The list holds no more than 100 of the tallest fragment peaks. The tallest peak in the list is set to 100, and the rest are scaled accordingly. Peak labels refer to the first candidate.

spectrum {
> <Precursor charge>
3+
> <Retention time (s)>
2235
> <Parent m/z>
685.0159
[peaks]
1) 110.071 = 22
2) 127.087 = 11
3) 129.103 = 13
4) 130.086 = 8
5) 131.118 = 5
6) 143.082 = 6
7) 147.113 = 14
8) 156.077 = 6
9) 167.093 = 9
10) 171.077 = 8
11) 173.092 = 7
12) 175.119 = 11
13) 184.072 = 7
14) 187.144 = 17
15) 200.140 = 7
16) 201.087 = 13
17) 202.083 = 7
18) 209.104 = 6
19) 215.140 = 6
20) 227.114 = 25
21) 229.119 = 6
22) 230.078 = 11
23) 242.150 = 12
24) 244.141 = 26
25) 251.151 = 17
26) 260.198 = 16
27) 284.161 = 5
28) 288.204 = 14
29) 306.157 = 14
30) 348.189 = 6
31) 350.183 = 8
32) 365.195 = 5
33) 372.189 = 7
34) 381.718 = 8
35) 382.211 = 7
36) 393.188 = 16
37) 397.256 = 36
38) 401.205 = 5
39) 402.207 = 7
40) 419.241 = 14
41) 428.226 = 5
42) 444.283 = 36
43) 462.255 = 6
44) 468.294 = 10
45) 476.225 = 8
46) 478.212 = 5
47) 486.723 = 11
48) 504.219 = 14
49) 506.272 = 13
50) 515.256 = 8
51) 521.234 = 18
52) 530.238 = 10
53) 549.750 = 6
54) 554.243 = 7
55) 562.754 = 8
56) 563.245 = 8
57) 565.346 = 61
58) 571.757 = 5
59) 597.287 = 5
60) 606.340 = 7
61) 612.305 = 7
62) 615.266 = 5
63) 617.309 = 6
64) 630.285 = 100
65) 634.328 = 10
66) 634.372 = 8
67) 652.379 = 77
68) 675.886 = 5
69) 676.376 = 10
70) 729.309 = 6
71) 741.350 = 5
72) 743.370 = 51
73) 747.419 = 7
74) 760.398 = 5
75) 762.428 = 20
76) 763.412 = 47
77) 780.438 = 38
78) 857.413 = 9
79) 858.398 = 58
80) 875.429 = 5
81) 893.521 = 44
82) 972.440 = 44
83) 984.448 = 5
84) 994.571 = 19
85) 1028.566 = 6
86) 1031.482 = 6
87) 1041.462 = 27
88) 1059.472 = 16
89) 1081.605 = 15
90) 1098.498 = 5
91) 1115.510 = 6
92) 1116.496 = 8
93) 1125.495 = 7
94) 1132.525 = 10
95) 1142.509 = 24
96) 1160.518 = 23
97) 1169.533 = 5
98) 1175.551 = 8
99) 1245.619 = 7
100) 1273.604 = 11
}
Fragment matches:
y1: 147.11
y2: 260.20
y3: 397.26
y4: 468.29
y5: 565.35
y6: 652.38
y7: 780.44
y8: 893.52
y9: 994.57
y10: 1081.61
b2: 244.14
b4: 428.23
b5: 515.26
b6: 630.29
b7: 743.37
b7^2: 372.19
b8: 858.40
b9: 972.44
b9^2: 486.72
b10: 1059.47
b10^2: 530.24
b11: 1160.52
b12: 1273.60
y1-18: 129.10
y1-17: 130.09
y6-18: 634.37
y7-18: 762.43
y7-17: 763.41
y7-18^2: 381.72
y7-17^2: 382.21
b2-17: 227.11
b9-17^2: 478.21
b10-18: 1041.46
b10-18^2: 521.23
b11-18: 1142.51
b11-18^2: 571.76
a10: 1031.48
a11: 1132.53
int(NS-18): 184.07
int(TL-28): 187.14
int(NS): 202.08
int(AH): 209.10
int(TL): 215.14
int(DL): 229.12
int(N[Deamidated]N): 230.08
int(LQ): 242.15
int(HL): 251.15
int(PAH): 306.16
int(SPAH): 393.19
int(PAHL): 419.24
int(PSSDLN[Deamidated]): 615.27
H immonium: 110.07
First choice: SRPSSDLN[Deamidated]NSTLQSPAHLK (prob. 70%); else SRPSSDLNN[Deamidated]STLQSPAHLK (prob. 30%)
Positional isomers that this scan does not fully resolve.
Protein: Serine/threonine-protein kinase MARK1 (MARK1, Q9P0L2); Location: 390-408; Species: Homo sapiens

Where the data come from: Source organism: Homo sapiens. Sample conditions: clinical group: histologically normal; time: adult; material: frontal cortex; extract: basic reversed-phase peptide fractionation; method: basic reversed-phase fractionation, LTQ Orbitrap Elite; fraction: 23. Protein digestion was performed with trypsin. For these spectra the fragmentation method was HCD.